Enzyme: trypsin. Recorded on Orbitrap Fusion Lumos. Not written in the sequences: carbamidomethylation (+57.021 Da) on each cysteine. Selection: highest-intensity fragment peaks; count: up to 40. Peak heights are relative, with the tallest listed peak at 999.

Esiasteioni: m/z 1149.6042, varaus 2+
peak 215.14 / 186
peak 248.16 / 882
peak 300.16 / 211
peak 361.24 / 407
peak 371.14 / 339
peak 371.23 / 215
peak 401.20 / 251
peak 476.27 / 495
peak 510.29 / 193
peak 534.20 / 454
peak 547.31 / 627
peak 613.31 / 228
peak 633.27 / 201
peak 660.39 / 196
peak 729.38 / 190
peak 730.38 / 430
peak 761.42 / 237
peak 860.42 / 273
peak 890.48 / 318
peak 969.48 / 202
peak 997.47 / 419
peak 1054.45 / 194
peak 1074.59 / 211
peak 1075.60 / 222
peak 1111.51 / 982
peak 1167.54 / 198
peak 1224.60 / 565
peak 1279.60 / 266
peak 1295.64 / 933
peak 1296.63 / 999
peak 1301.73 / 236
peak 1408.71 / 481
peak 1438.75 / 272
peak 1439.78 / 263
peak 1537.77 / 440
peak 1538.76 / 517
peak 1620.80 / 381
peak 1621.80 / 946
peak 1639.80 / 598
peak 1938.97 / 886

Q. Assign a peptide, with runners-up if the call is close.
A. LKETEQMHNIALETIADITK
Assignment confidence: 99%

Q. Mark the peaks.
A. 1111.51 b9, 1621.80 b14-NH3, 1295.64 b11, 248.16 y2, 547.31 y5, 1224.60 b10, 1538.76 b13 M+1, 476.27 y4, 1408.71 b12, 1537.77 b13, 997.47 b8, 361.24 y3, 1620.80 b14-H2O, 890.48 y8, 860.42 b7, 401.20 internal TIAD, 1301.73 y12, 371.23 b3, 300.16 internal IAD, 1074.59 y10, 969.48 b17(2+), 660.39 y6, 729.38 b6, 215.14 internal TI